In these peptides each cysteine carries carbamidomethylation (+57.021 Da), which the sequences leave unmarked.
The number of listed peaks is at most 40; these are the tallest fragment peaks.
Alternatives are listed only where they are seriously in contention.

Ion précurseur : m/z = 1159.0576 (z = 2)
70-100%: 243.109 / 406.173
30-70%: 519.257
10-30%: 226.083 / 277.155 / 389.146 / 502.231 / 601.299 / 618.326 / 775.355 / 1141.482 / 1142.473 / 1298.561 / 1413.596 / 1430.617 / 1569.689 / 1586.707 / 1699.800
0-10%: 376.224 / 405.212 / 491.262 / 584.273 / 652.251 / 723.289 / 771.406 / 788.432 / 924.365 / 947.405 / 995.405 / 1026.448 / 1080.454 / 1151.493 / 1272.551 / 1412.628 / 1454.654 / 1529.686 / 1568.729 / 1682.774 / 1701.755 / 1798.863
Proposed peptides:
  NQYLVLGVGTNPNGDHMAFGVN (highly likely, 90%)
PTMs: none
Chemical formula: C101H153N29O32S
Monoisotopic mass: 2316.0957 Da
Mass error: +2.1 ppm
Matched intensity: 84%
Bonds covered: 10 of 21
Neutral mass: 2316.101 Da
Specificity: one end was not made by the enzyme
Order not shown by the fragments: N1-Q2, G9-T10, N11-N13, G14-D15, H16-N22
Labelled peaks: b2-NH3 at 226.083, b2 at 243.109, YL internal at 277.155, YLV internal at 376.224, b3-NH3 at 389.146, QYL internal at 405.212, b3 at 406.173, a4 at 491.262, b4-NH3 at 502.231, b4 at 519.257, b5-NH3 at 601.299, b5 at 618.326, PNGDHM internal at 652.251, b7-NH3 at 771.406, y7 at 775.355, b7 at 788.432, y9 at 947.405, y11-NH3 at 1141.482, y12 at 1272.551, y14-NH3 at 1413.596, y14 at 1430.617, y15 at 1529.686, y16-NH3 at 1569.689, y16 at 1586.707, y17-NH3 at 1682.774, y17 at 1699.800, y18 at 1798.863

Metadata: Source species: Bombyx mori. Sample conditions: material: whole animal; time: egg, freshly laid (white); stage: egg. The digesting enzyme was trypsin. Mass spectrometer Orbitrap Exploris 480, fragmentation HCD.